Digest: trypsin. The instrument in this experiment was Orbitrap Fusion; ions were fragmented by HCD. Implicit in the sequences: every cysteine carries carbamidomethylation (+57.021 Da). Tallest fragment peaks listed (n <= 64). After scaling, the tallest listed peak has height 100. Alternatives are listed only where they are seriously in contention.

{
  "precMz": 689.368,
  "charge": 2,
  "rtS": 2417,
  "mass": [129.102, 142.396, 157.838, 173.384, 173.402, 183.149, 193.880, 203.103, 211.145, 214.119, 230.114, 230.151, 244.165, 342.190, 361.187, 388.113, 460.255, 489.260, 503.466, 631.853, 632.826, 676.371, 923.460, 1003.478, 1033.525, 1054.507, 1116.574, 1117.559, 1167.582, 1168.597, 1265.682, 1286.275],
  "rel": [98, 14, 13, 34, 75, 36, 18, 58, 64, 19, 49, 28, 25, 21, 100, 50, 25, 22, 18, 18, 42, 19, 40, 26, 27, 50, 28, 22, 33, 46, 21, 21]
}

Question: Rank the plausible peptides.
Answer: LPLMFSLCATKP
Reliability: 99%

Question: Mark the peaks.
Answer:
244.165 y2
923.460 y8
1054.507 y9
1167.582 y10
632.826 y11^2+
211.145 b2
1033.525 b9
183.149 a2

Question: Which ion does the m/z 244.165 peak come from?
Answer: m/z 244.165 = y2; the last 2 residues (KP), charge 1+.

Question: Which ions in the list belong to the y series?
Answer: y2, y8, y9, y10 and y11.